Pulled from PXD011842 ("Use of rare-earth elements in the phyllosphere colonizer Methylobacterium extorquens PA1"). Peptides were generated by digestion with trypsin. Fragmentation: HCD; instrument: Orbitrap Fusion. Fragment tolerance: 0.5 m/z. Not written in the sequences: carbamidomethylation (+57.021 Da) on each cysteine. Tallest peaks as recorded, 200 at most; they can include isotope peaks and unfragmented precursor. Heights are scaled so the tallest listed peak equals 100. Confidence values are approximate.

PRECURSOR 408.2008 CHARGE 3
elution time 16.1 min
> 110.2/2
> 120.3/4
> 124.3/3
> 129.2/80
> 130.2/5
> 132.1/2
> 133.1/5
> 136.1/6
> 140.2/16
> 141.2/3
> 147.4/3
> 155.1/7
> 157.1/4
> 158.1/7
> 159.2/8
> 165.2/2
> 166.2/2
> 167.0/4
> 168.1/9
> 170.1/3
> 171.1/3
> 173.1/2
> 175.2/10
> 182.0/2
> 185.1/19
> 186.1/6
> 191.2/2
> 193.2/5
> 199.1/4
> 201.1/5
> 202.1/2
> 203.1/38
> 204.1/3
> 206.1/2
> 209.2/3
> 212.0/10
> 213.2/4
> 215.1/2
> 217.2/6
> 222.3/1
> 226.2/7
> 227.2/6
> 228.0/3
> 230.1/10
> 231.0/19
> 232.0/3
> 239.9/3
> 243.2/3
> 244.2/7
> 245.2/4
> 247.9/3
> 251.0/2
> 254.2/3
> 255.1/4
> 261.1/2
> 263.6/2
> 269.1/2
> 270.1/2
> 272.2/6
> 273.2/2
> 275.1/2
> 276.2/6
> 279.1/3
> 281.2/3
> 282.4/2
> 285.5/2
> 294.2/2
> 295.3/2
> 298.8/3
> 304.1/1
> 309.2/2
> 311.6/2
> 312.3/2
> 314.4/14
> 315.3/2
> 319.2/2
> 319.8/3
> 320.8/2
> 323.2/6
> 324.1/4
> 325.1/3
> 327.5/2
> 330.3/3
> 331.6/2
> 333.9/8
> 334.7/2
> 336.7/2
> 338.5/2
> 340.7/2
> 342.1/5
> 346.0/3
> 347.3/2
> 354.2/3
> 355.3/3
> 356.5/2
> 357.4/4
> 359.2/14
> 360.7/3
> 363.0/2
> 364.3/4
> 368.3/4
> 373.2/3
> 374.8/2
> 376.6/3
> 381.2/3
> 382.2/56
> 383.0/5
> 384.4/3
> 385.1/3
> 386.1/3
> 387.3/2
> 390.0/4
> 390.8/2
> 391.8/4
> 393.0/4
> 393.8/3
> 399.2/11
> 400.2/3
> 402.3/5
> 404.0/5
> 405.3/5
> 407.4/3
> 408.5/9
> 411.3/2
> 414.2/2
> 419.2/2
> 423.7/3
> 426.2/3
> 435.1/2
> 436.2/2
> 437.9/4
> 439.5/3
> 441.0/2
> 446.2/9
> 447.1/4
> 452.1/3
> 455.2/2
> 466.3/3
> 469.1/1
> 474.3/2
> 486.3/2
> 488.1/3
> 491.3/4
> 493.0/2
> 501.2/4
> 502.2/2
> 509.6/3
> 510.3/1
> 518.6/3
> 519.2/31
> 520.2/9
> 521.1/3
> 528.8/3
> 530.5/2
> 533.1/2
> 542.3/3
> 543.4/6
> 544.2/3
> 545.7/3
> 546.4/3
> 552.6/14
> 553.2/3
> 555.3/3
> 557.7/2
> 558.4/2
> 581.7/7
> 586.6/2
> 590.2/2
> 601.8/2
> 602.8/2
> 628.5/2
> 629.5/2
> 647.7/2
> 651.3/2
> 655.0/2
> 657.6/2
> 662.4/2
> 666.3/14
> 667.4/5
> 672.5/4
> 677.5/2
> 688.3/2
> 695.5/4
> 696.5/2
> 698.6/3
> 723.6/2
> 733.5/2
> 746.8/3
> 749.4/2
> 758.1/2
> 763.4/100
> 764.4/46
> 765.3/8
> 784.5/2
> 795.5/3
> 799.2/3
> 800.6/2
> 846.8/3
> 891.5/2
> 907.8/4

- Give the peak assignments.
  763.4 → y6
382.2 → y6²⁺
764.4 → y6 13C
203.1 → a2
519.2 → y4
231.0 → b2
666.3 → y5
359.2 → y3
175.2 → y1
520.2 → y4 13C
446.2 → y7²⁺
272.2 → y2
667.4 → y5 13C

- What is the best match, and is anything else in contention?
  {"TETKPFCSPR": "99%"}

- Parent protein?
  DNA gyrase inhibitor YacG (yacG, A9W613), residues 26 to 35.

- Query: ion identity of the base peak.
  m/z: 763.4 | Ion: y6 | Description: the last 6 residues (PFCSPR), charge 1+